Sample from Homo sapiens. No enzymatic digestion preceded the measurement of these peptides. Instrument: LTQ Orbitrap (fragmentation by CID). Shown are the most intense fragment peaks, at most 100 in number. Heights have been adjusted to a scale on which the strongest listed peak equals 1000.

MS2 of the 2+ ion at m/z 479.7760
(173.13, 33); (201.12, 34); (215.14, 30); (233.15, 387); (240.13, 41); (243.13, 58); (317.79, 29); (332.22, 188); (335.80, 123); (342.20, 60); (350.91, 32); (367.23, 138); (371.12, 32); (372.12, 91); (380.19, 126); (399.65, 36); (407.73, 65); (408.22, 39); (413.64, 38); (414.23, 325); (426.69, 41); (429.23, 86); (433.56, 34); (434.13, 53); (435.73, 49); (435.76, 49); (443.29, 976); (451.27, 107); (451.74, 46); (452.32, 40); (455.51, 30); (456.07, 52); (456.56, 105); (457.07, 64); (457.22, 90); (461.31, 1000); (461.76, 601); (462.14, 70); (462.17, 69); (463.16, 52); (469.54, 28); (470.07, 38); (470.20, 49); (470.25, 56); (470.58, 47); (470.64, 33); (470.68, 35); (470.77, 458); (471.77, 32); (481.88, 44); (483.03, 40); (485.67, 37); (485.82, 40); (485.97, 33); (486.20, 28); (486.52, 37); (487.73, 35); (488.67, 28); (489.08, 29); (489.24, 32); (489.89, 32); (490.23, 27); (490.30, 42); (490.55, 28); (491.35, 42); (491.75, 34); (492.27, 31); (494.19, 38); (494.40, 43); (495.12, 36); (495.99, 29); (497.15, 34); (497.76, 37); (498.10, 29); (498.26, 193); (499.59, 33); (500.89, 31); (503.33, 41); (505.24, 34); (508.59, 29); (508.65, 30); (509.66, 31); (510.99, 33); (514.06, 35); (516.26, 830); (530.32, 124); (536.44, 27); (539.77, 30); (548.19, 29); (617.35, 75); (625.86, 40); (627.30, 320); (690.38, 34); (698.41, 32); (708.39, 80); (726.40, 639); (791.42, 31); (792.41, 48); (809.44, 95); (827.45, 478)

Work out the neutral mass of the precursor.
Mass (neutral) 957.537 Da, computed as (m/z − 1.00728) × 2.

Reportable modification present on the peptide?
No, none to report.

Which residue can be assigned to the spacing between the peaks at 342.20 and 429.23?
For a gap of 87.03, the match is serine (S), with residue mass 87.03.

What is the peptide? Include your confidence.
IEVSSPITL (99%)

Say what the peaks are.
mz,ion
215.14,a2
233.15,y2
243.13,b2
342.20,b3
429.23,b4
443.29,y4
470.77,prec-H2O^2+
498.26,b5-H2O
516.26,b5
530.32,y5
617.35,y6
698.41,y7-H2O
708.39,b7-H2O
726.40,b7
809.44,b8-H2O
827.45,b8

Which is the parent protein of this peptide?
Apolipoprotein B-100 (APOB, P04114), residues 371 to 379.